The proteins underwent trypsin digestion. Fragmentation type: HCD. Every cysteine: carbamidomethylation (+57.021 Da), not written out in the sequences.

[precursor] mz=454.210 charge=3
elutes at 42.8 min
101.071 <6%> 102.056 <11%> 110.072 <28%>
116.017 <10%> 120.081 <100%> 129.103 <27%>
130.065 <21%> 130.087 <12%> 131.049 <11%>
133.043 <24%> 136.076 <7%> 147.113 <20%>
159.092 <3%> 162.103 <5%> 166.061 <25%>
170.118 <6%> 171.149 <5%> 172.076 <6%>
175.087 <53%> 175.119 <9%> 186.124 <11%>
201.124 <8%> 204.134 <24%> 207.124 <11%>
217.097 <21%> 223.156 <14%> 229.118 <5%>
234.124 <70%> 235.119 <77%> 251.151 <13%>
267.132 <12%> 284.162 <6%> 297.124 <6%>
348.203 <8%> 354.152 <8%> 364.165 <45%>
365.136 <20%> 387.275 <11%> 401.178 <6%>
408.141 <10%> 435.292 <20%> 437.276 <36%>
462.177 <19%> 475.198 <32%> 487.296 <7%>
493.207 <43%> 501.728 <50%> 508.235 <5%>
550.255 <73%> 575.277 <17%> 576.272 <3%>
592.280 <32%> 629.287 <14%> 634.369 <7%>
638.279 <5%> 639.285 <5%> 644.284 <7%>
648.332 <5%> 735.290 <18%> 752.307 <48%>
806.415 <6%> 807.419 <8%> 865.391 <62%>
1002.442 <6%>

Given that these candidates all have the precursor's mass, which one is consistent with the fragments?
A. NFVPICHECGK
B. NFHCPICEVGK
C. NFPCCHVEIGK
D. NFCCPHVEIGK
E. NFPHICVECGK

Final answer: E, NFPHICVECGK. Ion matches (b and y): 5 for A, 4 for B, 5 for C, 3 for D and 10 for E.

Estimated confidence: 0.99
Ions assigned:
immonium F: 120.081
int. PH: 235.119
y9(2+): 550.255
a2: 234.124
y7: 865.391
y8(2+): 501.728
y6: 752.307
y3: 364.165
y4: 493.207
y4-18: 475.198
y5: 592.280
immonium H: 110.072
y1-18: 129.103
immonium C(cam): 133.043
y2: 204.134
y1: 147.113
int. HI-28: 223.156
int. HI: 251.151
y1-17: 130.087
int. PH-28: 207.124
immonium E: 102.056
y2-18: 186.124
int. VE-28: 201.124
int. PHI: 348.203
y8: 1002.442
int. VE: 229.118
int. PHIC: 508.235